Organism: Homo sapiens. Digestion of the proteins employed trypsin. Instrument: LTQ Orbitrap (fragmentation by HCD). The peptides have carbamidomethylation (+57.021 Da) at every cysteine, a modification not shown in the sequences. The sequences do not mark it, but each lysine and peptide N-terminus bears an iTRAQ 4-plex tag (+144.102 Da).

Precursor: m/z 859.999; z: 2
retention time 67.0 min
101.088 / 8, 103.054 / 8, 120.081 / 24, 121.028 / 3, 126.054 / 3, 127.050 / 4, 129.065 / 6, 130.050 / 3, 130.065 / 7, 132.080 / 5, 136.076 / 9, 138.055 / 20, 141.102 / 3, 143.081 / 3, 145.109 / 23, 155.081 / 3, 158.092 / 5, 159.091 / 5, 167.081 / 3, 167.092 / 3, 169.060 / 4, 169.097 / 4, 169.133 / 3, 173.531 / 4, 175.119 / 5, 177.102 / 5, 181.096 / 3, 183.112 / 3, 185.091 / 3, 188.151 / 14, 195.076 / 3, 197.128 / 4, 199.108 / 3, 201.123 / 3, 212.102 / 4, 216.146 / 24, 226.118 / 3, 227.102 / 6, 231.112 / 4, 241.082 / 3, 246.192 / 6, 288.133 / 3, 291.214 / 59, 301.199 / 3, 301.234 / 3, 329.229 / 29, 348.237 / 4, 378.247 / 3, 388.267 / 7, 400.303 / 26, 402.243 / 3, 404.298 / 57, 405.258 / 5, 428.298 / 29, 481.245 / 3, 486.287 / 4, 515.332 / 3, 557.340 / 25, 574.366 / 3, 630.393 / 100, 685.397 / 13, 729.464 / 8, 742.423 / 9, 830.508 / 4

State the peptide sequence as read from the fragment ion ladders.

The neutral mass calculated from the precursor m/z 859.999 and charge 2+ is 1717.983 Da.

From the C-terminus, the y series, with water plus one proton (19.018) as its origin:
y1 291.214: +272.196 = K(+144.10)
y2 404.298: +113.084 = L/I
y4 630.393: +226.095 = tentatively E + P, order unknown
y5 729.464: +99.071 = V
y6 830.508: +101.044 = T
Between the last y ion and the whole peptide (MH+): 888.48 = a gap, not read here

We read the b series from the N-terminus, starting from a proton (1.007):
b1 216.146: +215.139 = A with the terminal +144.10
b2 329.229: +113.083 = L/I
b3 428.298: +99.069 = V
b4 557.340: +129.042 = E
b5 685.397: +128.057 = Q
b6 742.423: +57.026 = G

Given the precursor mass, the b ion at 742.423 and the y ion at 830.508 break bonds that are 147.07 apart: F

Combined: ALVEQGFTV[226.095 Da]LK. These steps give only the mass of each gap. Read L as L or I.

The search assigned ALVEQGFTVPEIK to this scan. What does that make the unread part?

226.095 = PE (calculated 226.095)
Calculated mass 1717.986 Da; observed 1717.983 Da.

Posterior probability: 0.99
Fragment matches:
630.393	y4
291.214	y1
404.298	y2
329.229	b2
428.298	b3
400.303	a3
557.340	b4
216.146	b1
120.081	immonium F
145.109	whole tag
188.151	a1
685.397	b5
742.423	b6
729.464	y5
227.102	internal PE
197.128	internal VP
830.508	y6
515.332	y3-H2O
169.133	internal VP-CO
301.234	a2
199.108	internal PE-CO
183.112	internal TV-H2O
201.123	internal TV